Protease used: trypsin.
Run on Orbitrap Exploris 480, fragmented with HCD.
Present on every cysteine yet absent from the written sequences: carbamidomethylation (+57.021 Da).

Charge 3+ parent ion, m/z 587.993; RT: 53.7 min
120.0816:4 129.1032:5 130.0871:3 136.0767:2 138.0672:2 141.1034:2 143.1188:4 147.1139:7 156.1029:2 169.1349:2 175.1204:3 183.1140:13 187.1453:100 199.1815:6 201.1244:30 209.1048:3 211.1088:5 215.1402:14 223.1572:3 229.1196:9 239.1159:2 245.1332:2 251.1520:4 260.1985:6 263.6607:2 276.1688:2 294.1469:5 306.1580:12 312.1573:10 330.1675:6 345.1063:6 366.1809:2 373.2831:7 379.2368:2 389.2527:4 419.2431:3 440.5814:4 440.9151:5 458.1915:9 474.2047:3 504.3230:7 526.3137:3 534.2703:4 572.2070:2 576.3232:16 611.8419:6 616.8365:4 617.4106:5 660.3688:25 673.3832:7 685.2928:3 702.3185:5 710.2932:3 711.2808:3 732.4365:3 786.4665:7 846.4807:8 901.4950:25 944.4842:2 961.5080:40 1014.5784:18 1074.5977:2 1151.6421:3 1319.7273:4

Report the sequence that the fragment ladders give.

The precursor, m/z 587.993 with charge state 3+, has neutral mass 1760.957 Da.

y ladder (C-terminus first), start = water + proton (19.018):
y1 175.1204: +156.1026 = R
y2 276.1688: +101.0484 = T
y3 389.2527: +113.0839 = L/I
y4 526.3137: +137.0610 = H
y5 673.3832: +147.0695 = F
y6 786.4665: +113.0833 = L/I
y7 901.4950: +115.0285 = D
y8 1014.5784: +113.0834 = L/I
y9 1151.6421: +137.0637 = H
y11 1319.7273: +168.0852 = a mass that would fit A + P
What is left from the last y ion to MH+: 442.24 = a gap, not read here

The b ions, taken from the N-terminus, build up from a proton (1.007):
b2 229.1196: +228.1123 = a mass that would fit D + L/I, or E + V, or M + P
b3 330.1675: +101.0479 = T

b 330.1675 plus y 1319.7273 differs from the neutral mass plus two protons by 113.08 = L/I

From these steps alone: [gap 228.1123]TL[gap 168.0852]HLDLFHLTR. L is written for L/I.

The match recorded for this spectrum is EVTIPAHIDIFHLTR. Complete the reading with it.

EV weighs 228.111, for the gap of 228.1123.
PA weighs 168.090, for the gap of 168.0852.
Total: 1760.957 Da calculated, 1760.957 Da from the precursor.

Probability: 99%
Fragment assignments:
| m/z | ion |
|---|---|
| 175.1204 | y1 |
| 276.1688 | y2 |
| 389.2527 | y3 |
| 526.3137 | y4 |
| 263.6607 | y4++ |
| 673.3832 | y5 |
| 786.4665 | y6 |
| 901.4950 | y7 |
| 1014.5784 | y8 |
| 1151.6421 | y9 |
| 576.3232 | y9++ |
| 611.8419 | y10++ |
| 1319.7273 | y11 |
| 660.3688 | y11++ |
| 229.1196 | b2 |
| 330.1675 | b3 |
| 211.1088 | b2-H2O |
| 312.1573 | b3-H2O |
| 201.1244 | a2 |
| 306.1580 | internal PAH |
| 366.1809 | internal HID |
| 419.2431 | internal IPAH |
| 534.2703 | internal PAHID |
| 120.0816 | F immonium |